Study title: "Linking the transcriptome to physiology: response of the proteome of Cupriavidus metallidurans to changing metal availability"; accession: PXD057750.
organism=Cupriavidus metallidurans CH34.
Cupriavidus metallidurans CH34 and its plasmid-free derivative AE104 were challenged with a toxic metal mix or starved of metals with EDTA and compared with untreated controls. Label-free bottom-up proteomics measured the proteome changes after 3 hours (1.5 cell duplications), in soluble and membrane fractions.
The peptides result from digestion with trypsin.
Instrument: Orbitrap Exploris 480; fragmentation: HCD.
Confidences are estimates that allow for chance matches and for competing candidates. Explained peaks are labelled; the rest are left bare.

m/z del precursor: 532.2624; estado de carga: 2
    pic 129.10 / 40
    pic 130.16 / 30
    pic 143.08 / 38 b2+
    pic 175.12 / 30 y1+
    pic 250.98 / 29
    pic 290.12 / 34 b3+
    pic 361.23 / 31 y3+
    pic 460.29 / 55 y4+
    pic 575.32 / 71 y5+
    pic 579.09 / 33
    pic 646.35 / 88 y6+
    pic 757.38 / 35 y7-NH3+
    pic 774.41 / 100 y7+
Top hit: AAM(+15.99)QADVVSR (high)
Modifications: oxidation on M3; Elemental formula: C42H74N14O16S; Bond coverage: 7 of 9; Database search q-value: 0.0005; Measured neutral mass: 1062.510 Da; Order not shown by the fragments: V8-S9